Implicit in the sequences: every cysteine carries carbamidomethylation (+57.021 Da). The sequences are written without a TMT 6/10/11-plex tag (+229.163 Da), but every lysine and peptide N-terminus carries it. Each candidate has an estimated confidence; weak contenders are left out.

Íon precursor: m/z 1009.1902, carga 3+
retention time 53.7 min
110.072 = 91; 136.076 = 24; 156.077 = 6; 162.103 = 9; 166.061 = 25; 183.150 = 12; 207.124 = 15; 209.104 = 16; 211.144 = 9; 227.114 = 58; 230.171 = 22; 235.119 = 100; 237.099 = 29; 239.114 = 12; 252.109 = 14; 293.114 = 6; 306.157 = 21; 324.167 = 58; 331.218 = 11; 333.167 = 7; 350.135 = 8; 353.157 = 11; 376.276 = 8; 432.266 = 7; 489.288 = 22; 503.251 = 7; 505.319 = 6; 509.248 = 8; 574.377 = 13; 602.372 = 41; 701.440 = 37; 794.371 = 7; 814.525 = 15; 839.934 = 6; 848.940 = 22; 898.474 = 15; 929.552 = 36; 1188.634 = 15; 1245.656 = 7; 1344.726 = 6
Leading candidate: TTGIVLDSGDGVTHNVPIYEGYALPHA
Conf.: firm, 99%
Runners-up: none found
Elemental formula: C133[13C]4H210N33[15N]O43 | Precursor mass error: +3.0 ppm | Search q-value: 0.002 | Order not fixed by the main ion series: S8-D10, T13-N15, P17-L24, H26-A27
Assignments: 235.119 is internal PH | 110.072 is imm(H) | 227.114 is y2 | 324.167 is y3 | 602.372 is b4 | 701.440 is b5 | 929.552 is b7 | 136.076 is imm(Y) | 848.940 is b15++ | 230.171 is whole tag | 489.288 is b3 | 306.157 is y3-H2O | 209.104 is y2-H2O | 1188.634 is b10 | 898.474 is b16++ | 814.525 is b6 | 207.124 is internal PH-CO | 252.109 is internal HN | 574.377 is a4 | 183.150 is internal PI-CO | 239.114 is internal TH | 353.157 is internal THN | 331.218 is b1 | 211.144 is internal PI | 350.135 is internal YEG | 503.251 is internal PIYE | 432.266 is b2 | 1245.656 is b11 | 839.934 is b15-H2O++ | 1344.726 is b12 | 293.114 is internal YE

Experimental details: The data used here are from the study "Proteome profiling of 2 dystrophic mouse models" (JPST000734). The specimen is from Mus musculus. Experimental condition: strain: C57BL/6 background; material: tibialis anterior muscle; health: mixed: healthy and Duchenne muscular dystrophy models; time: 80 weeks of age; multiplexed genotypes: wild type, mdx, mdx52 (3 mice each); fraction: IEF fraction 40. Proteins were subjected to digestion with trypsin. Instrument = Q Exactive; fragmentation = HCD.